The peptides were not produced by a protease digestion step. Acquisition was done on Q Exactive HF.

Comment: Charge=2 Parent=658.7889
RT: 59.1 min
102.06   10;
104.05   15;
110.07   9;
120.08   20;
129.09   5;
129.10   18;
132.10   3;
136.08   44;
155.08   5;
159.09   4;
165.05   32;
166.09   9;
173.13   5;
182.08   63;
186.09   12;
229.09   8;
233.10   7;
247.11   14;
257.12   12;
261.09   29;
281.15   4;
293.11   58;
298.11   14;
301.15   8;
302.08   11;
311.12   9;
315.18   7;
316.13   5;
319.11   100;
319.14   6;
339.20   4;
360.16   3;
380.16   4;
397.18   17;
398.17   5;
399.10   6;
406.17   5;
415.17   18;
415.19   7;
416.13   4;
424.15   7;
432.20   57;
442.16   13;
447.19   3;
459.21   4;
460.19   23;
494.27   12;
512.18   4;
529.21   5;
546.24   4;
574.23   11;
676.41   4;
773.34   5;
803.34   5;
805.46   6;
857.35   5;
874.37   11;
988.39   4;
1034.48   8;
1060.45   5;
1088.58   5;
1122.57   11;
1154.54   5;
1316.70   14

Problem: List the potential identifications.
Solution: NAAWAAYYSHY
Match confidence: firm

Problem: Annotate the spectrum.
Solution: 110.07 imm(H) | 136.08 imm(Y) | 159.09 imm(W) | 182.08 y1 | 186.09 b2 | 257.12 b3 | 319.14 y2 | 406.17 y3 | 803.34 y6 | 874.37 y7 | 1060.45 y8

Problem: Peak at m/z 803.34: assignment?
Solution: The peak at m/z 803.34 comes from y6, that is, the last 6 residues (AYYSHY), charge 1+.

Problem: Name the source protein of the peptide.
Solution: Far upstream element-binding protein 2 (KHSRP, Q92945, Homo sapiens), residues 573 to 583.

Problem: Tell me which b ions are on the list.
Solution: b2 and b3.